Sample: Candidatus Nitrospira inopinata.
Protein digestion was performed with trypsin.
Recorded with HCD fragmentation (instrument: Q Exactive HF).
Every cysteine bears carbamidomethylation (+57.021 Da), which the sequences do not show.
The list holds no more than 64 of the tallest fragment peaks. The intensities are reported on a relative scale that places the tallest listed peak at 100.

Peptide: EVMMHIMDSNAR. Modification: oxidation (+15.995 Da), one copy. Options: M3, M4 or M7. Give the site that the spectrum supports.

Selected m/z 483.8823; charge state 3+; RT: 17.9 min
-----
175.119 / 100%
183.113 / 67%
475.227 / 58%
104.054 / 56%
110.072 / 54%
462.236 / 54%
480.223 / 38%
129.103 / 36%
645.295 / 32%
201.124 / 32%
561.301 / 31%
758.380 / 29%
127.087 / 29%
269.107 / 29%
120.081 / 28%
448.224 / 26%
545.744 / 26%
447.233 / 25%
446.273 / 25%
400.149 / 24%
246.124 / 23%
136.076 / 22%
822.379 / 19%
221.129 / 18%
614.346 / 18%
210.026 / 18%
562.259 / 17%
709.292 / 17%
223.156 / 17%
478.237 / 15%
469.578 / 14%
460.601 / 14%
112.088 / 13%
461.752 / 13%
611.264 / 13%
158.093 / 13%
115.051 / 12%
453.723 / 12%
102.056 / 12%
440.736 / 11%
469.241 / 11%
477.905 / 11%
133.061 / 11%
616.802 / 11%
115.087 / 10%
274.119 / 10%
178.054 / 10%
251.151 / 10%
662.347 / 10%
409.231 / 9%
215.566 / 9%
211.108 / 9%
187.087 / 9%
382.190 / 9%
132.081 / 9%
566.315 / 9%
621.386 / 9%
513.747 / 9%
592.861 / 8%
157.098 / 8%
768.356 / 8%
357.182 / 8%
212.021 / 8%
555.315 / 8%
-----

y8++ at 480.223, y6+ at 709.292 and y7+ at 822.379 will fit M7 but will not fit M4. With the modification on M7 there is a fit to y8++ at 480.223, y9++ at 545.744 and y7+ at 822.379; with it on M3 there is not. Answer: M7 (EVMMHIM(ox)DSNAR).

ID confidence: 0.99
Labelled peaks:
a1+ 102.056
imm. M 104.054
imm. H 110.072
imm. R-NH3 112.088
y1-NH3+ 158.093
y1+ 175.119
a2+ 201.124
b2-H2O+ 211.108
MHI internal 382.190
MMH internal 400.149
y4+ 447.233
y8-CH4SO++ 448.224
y8++ 480.223
y9-CH4SO++ 513.747
y9++ 545.744
y5+ 562.259
y10++ 611.264
y6-CH4SO+ 645.295
y6+ 709.292
y7-CH4SO+ 758.380
y7+ 822.379